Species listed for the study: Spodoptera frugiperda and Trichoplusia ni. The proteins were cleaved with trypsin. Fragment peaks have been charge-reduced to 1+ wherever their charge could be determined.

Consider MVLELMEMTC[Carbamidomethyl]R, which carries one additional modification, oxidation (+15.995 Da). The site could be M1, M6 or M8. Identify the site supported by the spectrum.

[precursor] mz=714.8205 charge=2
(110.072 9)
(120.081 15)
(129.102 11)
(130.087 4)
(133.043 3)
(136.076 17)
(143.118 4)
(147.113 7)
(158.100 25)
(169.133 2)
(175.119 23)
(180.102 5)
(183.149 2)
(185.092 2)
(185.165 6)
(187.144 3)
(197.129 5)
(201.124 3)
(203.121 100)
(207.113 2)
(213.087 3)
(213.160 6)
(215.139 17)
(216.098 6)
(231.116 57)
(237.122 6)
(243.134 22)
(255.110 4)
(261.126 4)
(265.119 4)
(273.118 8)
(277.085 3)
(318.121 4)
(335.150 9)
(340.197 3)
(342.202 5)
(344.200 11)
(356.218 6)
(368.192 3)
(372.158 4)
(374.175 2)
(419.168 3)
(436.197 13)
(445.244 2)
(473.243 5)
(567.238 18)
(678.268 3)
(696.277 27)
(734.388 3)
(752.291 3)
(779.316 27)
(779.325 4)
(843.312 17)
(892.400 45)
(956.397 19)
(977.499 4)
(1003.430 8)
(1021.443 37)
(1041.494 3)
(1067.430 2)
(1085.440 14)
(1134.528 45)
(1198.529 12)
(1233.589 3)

M6 bears the modification, and the peptide is MVLELM[Oxidation]EMTC[Carbamidomethyl]R. With the modification on M6 there is a fit to y4 at 567.238 and y5 at 696.277; with it on M8 there is not. b2 at 231.116, y6 at 843.312 and y7 at 956.397: consistent with M6, not with M1.

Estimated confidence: near certain
Marked peaks: 175.119 y1 | 335.150 y2 | 436.197 y3 | 567.238 y4 | 696.277 y5 | 843.312 y6 | 956.397 y7 | 1085.440 y8 | 1198.529 y9 | 231.116 b2 | 344.200 b3 | 473.243 b4 | 318.121 y2-NH3 | 419.168 y3-NH3 | 678.268 y5-H2O | 779.316 y6-CH4SO | 892.400 y7-CH4SO | 1021.443 y8-CH4SO | 1067.430 y8-H2O | 1134.528 y9-CH4SO | 1233.589 y10-CH4SO | 203.121 a2 | 185.165 int(VL-CO) | 213.160 int(VL) | 215.139 int(LE-CO) | 243.134 int(LE) | 261.126 int(LM[Oxidation]) | 277.085 int(M[Oxidation]E) | 342.202 int(VLE) | 356.218 int(LEL) | 133.043 imm. C(cam)